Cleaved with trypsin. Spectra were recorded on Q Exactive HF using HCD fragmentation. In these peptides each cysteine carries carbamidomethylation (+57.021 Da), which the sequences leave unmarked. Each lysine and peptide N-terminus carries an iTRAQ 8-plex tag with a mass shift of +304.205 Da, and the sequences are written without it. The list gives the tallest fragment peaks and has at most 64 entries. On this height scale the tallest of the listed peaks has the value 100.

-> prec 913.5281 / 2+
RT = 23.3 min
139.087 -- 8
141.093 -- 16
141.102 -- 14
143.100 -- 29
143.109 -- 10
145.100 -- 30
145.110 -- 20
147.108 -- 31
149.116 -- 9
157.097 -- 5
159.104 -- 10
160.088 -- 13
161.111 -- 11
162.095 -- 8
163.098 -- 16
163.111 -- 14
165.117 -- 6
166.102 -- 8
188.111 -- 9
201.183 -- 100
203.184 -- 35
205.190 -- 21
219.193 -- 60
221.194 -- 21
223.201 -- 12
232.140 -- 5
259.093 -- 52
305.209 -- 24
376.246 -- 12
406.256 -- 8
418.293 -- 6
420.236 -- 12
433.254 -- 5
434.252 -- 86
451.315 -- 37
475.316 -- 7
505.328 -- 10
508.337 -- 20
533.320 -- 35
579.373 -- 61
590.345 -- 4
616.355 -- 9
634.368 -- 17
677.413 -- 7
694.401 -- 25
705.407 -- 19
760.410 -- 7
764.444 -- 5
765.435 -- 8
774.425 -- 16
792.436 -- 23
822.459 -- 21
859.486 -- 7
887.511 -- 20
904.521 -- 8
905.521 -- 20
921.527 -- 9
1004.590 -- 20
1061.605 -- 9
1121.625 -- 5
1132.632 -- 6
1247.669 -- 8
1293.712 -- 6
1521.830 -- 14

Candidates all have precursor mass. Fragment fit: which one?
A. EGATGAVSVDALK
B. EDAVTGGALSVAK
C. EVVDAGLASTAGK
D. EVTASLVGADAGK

Result: D, EVTASLVGADAGK. How many b and y ions does each candidate match? 2 for A, 2 for B, 7 for C and 19 for D.

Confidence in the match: secure
Interpreted peaks: 451.315 y1 +K, 508.337 y2 +G, 579.373 y3 +A, 694.401 y4 +D, 765.435 y5 +A, 822.459 y6 +G, 921.527 y7 +V, 1121.625 y9 +SL, 1293.712 y11 +TA, 434.252 b1 +E, 533.320 b2 +V, 634.368 b3 +T, 705.407 b4 +A, 792.436 b5 +S, 905.521 b6 +L, 1004.590 b7 +V, 1061.605 b8 +G, 1132.632 b9 +A, 1247.669 b10 +D, 616.355 b3-H2O, 774.425 b5-H2O, 887.511 b6-H2O, 406.256 a1, 505.328 a2, 677.413 a4, 764.444 a5, 904.521 precursor-H2O++, 157.097 int(VG), 305.209 whole tag